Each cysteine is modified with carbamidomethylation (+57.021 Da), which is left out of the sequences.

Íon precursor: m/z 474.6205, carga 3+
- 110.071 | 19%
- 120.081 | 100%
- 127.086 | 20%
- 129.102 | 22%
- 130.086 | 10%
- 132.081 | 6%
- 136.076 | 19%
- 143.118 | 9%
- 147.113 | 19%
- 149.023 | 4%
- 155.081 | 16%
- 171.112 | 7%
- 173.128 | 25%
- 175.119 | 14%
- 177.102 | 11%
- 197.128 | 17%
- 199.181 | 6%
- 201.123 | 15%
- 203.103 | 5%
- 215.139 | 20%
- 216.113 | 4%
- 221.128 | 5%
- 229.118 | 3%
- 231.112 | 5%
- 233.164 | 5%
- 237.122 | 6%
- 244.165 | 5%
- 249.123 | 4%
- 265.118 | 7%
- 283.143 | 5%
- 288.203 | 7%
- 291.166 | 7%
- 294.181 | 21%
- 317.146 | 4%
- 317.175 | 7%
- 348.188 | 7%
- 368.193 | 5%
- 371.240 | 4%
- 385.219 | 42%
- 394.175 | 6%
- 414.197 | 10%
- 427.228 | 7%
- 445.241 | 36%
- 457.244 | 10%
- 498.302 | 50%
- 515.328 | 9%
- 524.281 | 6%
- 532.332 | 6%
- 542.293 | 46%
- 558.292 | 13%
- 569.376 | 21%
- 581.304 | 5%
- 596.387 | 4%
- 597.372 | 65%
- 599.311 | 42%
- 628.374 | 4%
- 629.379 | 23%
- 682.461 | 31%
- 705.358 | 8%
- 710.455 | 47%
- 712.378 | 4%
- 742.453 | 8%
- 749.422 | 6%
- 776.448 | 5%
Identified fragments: b5 = 597.372 | b4 = 498.302 | b6 = 710.455 | y6 = 542.293 | b3 = 385.219 | y7 = 599.311 | y5 = 445.241 | a6 = 682.461 | y1-H2O = 129.102 | a5 = 569.376 | b2-NH3++ = 127.086 | y1 = 147.113 | int GP = 155.081 | int ID-CO = 201.123 | y1-NH3 = 130.086 | int IG-CO = 143.118 | y5-H2O = 427.228 | int IG = 171.112 | y4 = 348.188 | y3 = 291.166 | y6-H2O = 524.281 | b3-NH3 = 368.193 | y7-H2O = 581.304 | int ID = 229.118
Match: RIDLVLIGPPGSGK, probability 0.99
Molecular formula: C64H112N18O18; Explained intensity: 55%; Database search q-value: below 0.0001; Protein match: Adenylate kinase 2 (Smp_061940, A0A3Q0KGQ7); Protein positions: 19-32; Protein's organism: Schistosoma mansoni

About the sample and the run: The specimen is from Schistosoma mansoni. Recorded for this sample: material: male head; time: adult, 45 days after mouse infection; sex: male. The sample was digested using trypsin.